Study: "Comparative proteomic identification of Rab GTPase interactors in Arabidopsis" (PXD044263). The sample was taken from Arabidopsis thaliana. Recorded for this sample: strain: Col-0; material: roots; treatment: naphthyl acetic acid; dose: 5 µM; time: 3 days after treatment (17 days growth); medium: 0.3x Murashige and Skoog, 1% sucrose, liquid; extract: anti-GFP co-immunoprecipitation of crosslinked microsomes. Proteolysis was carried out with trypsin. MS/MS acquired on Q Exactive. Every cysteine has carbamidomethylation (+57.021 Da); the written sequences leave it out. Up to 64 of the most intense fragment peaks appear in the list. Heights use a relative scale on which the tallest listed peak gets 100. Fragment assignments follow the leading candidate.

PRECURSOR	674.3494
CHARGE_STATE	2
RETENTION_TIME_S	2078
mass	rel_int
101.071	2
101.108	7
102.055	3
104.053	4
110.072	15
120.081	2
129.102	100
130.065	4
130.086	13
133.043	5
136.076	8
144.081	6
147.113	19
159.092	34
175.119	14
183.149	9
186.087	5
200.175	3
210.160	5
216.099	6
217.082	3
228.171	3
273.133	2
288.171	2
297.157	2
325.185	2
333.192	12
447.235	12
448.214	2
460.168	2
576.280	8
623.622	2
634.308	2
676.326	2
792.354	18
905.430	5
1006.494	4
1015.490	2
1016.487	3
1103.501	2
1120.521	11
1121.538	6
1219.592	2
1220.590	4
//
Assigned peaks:
a1 101.108
imm(E) 102.055
y1-H2O 129.102
y1-NH3 130.086
y1 147.113
imm(W) 159.092
a2 200.175
b2-H2O 210.160
internal-NT 216.099
internal-SE 217.082
b2 228.171
b3-NH3 325.185
y2 333.192
y3 447.235
internal-SEEN 460.168
y4 576.280
y6 792.354
y7 905.430
y8 1006.494
b9 1015.490
y9-NH3 1103.501
y9 1120.521
y10 1219.592
Assignment: KVNTISEENWK - 99%
Molecular formula: C59H94N16O20 | Calculated monoisotopic mass: 1346.6830 Da | Bonds covered: 9 of 10 | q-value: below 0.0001 | Precursor neutral mass: 1346.684 Da | Order not fixed by the main ion series: S6-E7